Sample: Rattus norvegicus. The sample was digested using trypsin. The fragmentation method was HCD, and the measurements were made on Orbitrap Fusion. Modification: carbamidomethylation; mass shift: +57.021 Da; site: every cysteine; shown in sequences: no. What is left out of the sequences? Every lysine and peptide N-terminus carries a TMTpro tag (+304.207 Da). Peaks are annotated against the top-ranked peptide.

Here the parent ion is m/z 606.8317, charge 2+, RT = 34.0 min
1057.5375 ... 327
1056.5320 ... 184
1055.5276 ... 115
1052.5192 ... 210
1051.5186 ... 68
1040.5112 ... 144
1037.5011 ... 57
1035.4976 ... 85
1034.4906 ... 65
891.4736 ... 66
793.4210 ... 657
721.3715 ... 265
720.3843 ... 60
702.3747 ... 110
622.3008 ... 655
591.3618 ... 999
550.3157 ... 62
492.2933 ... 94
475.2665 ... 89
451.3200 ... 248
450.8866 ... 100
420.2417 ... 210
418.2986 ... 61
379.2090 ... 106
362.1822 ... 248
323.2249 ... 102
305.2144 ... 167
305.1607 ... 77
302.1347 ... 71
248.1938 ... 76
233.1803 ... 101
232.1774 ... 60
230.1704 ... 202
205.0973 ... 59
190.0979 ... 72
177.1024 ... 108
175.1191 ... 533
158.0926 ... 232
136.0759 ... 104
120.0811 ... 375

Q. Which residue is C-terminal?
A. Arginine, written R.

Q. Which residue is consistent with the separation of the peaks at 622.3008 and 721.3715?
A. Observed difference: 99.0707. Matching residue: valine (V). Residue mass: 99.0684.

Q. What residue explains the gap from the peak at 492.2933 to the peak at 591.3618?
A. A difference of 99.0685 is observed; it matches valine (V), residue mass 99.0684.

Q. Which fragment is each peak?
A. 591.36 y5, 793.42 y7, 622.30 b3, 175.12 y1, 120.08 immonium F, 721.37 b4, 362.18 y3-NH3, 158.09 y1-NH3, 420.24 b1, 305.21 intact tag, 177.10 GF-CO internal, 379.21 y3, 492.29 y4, 475.27 y4-NH3, 305.16 y2-NH3, 302.13 SDV internal, 891.47 b6, 205.10 GF internal

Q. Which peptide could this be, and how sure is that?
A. DSDVIGFR (99%)

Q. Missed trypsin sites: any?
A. No missed cleavages.

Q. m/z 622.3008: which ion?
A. The ion observed at m/z 622.3008 is b3. It represents the first 3 residues (DSD), charge 1+.

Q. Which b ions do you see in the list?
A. b1, b3, b4 and b6.

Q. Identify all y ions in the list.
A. y1, y3, y4, y5 and y7.